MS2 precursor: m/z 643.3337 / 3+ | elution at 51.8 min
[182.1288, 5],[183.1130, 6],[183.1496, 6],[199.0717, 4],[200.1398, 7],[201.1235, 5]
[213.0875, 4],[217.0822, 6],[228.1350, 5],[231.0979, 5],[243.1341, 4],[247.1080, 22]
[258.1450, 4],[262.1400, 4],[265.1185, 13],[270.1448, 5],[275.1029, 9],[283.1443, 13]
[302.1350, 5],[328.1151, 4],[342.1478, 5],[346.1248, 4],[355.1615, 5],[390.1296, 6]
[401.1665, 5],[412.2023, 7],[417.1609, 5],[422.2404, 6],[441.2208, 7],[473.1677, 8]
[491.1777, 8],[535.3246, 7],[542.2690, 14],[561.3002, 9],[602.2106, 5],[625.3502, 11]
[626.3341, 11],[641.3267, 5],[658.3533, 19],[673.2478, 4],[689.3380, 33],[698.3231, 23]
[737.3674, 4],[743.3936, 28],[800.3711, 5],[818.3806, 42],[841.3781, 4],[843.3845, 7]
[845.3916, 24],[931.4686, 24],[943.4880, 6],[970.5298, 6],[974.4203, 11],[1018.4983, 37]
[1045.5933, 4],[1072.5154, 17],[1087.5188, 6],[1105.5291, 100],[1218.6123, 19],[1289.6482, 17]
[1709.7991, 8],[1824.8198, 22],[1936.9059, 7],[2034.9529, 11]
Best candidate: RNPAGSDFINIPDAAIEK
Conf.: very likely, 90%
Also possible: none
Calculated monoisotopic mass: 1926.9799 Da
Error: -0.3 ppm
Cleavages seen: 5 of 17
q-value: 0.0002
Order not fixed by the main ion series: R1-D7, P12-K18
Peak annotations:
[182.1288, 5] "unassigned",[183.1130, 6] "unassigned",[183.1496, 6] "unassigned",[199.0717, 4] "unassigned",[200.1398, 7] "unassigned",[201.1235, 5] "unassigned"
[213.0875, 4] "unassigned",[217.0822, 6] "unassigned",[228.1350, 5] "unassigned",[231.0979, 5] "unassigned",[243.1341, 4] "unassigned",[247.1080, 22] "unassigned"
[258.1450, 4] "y2-18",[262.1400, 4] "unassigned",[265.1185, 13] "unassigned",[270.1448, 5] "unassigned",[275.1029, 9] "unassigned",[283.1443, 13] "b6-18(2+)"
[302.1350, 5] "unassigned",[328.1151, 4] "unassigned",[342.1478, 5] "unassigned",[346.1248, 4] "unassigned",[355.1615, 5] "unassigned",[390.1296, 6] "unassigned"
[401.1665, 5] "unassigned",[412.2023, 7] "unassigned",[417.1609, 5] "unassigned",[422.2404, 6] "unassigned",[441.2208, 7] "unassigned",[473.1677, 8] "unassigned"
[491.1777, 8] "unassigned",[535.3246, 7] "unassigned",[542.2690, 14] "unassigned",[561.3002, 9] "unassigned",[602.2106, 5] "unassigned",[625.3502, 11] "unassigned"
[626.3341, 11] "unassigned",[641.3267, 5] "unassigned",[658.3533, 19] "unassigned",[673.2478, 4] "unassigned",[689.3380, 33] "unassigned",[698.3231, 23] "b7"
[737.3674, 4] "unassigned",[743.3936, 28] "y7",[800.3711, 5] "unassigned",[818.3806, 42] "unassigned",[841.3781, 4] "unassigned",[843.3845, 7] "unassigned"
[845.3916, 24] "b8",[931.4686, 24] "unassigned",[943.4880, 6] "unassigned",[970.5298, 6] "y9",[974.4203, 11] "unassigned",[1018.4983, 37] "unassigned"
[1045.5933, 4] "unassigned",[1072.5154, 17] "b10",[1087.5188, 6] "unassigned",[1105.5291, 100] "unassigned",[1218.6123, 19] "unassigned",[1289.6482, 17] "unassigned"
[1709.7991, 8] "unassigned",[1824.8198, 22] "unassigned",[1936.9059, 7] "unassigned",[2034.9529, 11] "unassigned"

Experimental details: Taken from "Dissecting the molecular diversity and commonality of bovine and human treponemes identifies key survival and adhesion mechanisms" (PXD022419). The digesting enzyme was trypsin. Measured on Q Exactive.